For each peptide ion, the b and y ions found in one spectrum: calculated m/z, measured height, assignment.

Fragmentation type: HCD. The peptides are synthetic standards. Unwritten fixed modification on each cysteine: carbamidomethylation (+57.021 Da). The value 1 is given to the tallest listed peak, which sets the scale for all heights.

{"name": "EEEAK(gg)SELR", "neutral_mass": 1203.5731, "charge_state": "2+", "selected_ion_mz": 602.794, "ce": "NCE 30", "mz_array": [175.119, 259.092, 288.203, 373.711, 388.135, 409.230, 417.246, 473.751, 504.278, 538.273, 746.416, 817.453, 946.495, 1075.538], "intensity_array": [0.230, 0.220, 0.320, 0.080, 0.060, 0.230, 0.160, 0.080, 1.000, 0.060, 0.520, 0.520, 0.440, 0.050], "ann": ["y1", "b2", "y2", "y5++", "b3", "y6++", "y3", "y7++", "y4", "y8++", "y5", "y6", "y7", "y8"]}

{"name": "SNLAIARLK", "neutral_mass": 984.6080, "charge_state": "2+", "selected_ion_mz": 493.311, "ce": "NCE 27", "mz_array": [147.113, 202.082, 260.197, 300.713, 315.166, 336.232, 363.716, 386.203, 392.774, 416.298, 449.795, 487.335, 499.287, 600.419, 671.456, 726.426, 784.540, 839.510], "intensity_array": [0.050, 0.940, 0.030, 0.020, 0.480, 0.030, 0.020, 0.250, 0.300, 0.060, 0.100, 0.500, 0.040, 0.730, 1.000, 0.040, 0.320, 0.050], "ann": ["y1", "b2", "y2", "y5++", "b3", "y6++", "b7++", "b4", "y7++", "y3", "y8++", "y4", "b5", "y5", "y6", "b7", "y7", "b8"]}

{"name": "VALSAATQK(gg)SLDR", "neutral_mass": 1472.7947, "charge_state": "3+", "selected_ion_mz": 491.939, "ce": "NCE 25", "mz_array": [171.113, 175.119, 284.197, 290.146, 366.704, 371.229, 403.230, 430.733, 442.266, 481.257, 490.262, 492.777, 513.303, 516.775, 552.294, 595.810, 652.352, 687.870, 732.400, 860.458, 961.506, 1032.543, 1103.580, 1190.612], "intensity_array": [0.460, 0.070, 0.070, 0.070, 0.040, 0.020, 0.060, 0.040, 0.010, 0.160, 0.280, 0.020, 0.010, 0.180, 0.300, 0.750, 1.000, 0.490, 0.210, 0.140, 0.220, 0.100, 0.050, 0.030], "ann": ["b2", "y1", "b3", "y2", "y5++", "b4", "y3", "y6++", "b5", "y7++", "y4", "b9++", "b6", "y8++", "y9++", "y10++", "y11++", "y12++", "y5", "y6", "y7", "y8", "y9", "y10"]}

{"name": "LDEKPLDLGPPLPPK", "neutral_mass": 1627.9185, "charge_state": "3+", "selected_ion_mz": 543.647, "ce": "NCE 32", "mz_array": [147.113, 171.113, 229.118, 244.166, 276.181, 324.708, 341.218, 353.218, 358.161, 406.213, 454.302, 462.755, 486.256, 491.266, 539.793, 551.355, 572.342, 583.309, 636.390, 648.408, 696.393, 700.911, 705.429, 758.424, 811.420, 818.513, 924.504, 933.540, 981.525, 1046.625, 1143.677, 1175.631], "intensity_array": [0.070, 0.010, 0.170, 0.140, 0.040, 0.460, 1.000, 0.030, 0.040, 0.070, 0.030, 0.010, 0.030, 0.030, 0.030, 0.350, 0.060, 0.100, 0.040, 0.440, 0.060, 0.040, 0.280, 0.110, 0.300, 0.070, 0.030, 0.050, 0.180, 0.020, 0.170, 0.040], "ann": ["y1", "y3++", "b2", "y2", "y5++", "y6++", "y3", "y7++", "b3", "b7++", "y4", "b8++", "b4", "b9++", "b10++", "y5", "y11++", "b5", "y12++", "y6", "b6", "y13++", "y7", "y14++", "b7", "y8", "b8", "y9", "b9", "y10", "y11", "b11"]}

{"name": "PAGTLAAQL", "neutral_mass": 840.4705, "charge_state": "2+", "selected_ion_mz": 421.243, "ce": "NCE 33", "mz_array": [132.102, 169.097, 226.119, 260.160, 327.166, 440.250, 511.287, 582.325], "intensity_array": [0.800, 0.190, 0.260, 0.070, 0.470, 0.540, 1.000, 0.110], "ann": ["y1", "b2", "b3", "y2", "b4", "b5", "b6", "b7"]}

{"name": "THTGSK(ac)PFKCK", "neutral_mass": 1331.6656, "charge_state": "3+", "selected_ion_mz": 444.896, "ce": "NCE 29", "mz_array": [147.113, 239.114, 307.143, 340.183, 397.183, 425.236, 435.238, 468.752, 484.215, 497.263, 547.787, 582.307, 593.787, 616.316, 654.321, 679.360, 849.465, 936.497, 993.519], "intensity_array": [0.060, 0.800, 0.300, 0.320, 0.040, 0.070, 0.240, 0.070, 0.070, 0.240, 0.680, 0.200, 0.040, 0.030, 0.090, 1.000, 0.030, 0.030, 0.010], "ann": ["y1", "b2", "y2", "y5++", "b4", "y6++", "y3", "y7++", "b5", "y8++", "y9++", "y4", "b10++", "y10++", "b6", "y5", "y6", "y7", "y8"]}

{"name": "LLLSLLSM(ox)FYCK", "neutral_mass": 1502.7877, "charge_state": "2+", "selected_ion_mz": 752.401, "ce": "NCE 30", "mz_array": [147.113, 227.175, 307.143, 340.259, 427.292, 470.207, 482.717, 539.259, 540.376, 617.275, 639.317, 653.460, 764.311, 851.343, 964.427, 1077.511, 1164.543, 1277.627, 1390.711], "intensity_array": [0.100, 1.000, 0.280, 0.120, 0.240, 0.170, 0.050, 0.020, 0.100, 0.150, 0.020, 0.020, 0.120, 0.680, 0.550, 0.280, 0.690, 0.420, 0.020], "ann": ["y1", "b2", "y2", "b3", "b4", "y3", "y7++", "y8++", "b5", "y4", "y10++", "b6", "y5", "y6", "y7", "y8", "y9", "y10", "y11"]}

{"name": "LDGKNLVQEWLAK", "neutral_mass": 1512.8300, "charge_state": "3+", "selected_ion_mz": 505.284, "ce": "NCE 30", "mz_array": [147.113, 218.150, 229.118, 286.140, 321.184, 331.234, 370.719, 387.711, 414.235, 437.245, 499.269, 517.313, 528.278, 592.309, 614.856, 641.362, 643.367, 646.356, 700.880, 740.430, 774.414, 873.483, 986.567, 997.531, 1183.611], "intensity_array": [0.240, 0.410, 0.340, 0.030, 0.030, 0.290, 0.050, 0.040, 0.040, 0.030, 0.020, 0.420, 0.360, 0.020, 0.090, 0.510, 0.200, 0.700, 0.170, 0.160, 1.000, 0.420, 0.380, 0.040, 0.020], "ann": ["y1", "y2", "b2", "b3", "b6++", "y3", "b7++", "y6++", "b4", "y7++", "b9++", "y4", "b5", "b10++", "y10++", "b6", "y11++", "y5", "y12++", "b7", "y6", "y7", "y8", "b9", "b10"]}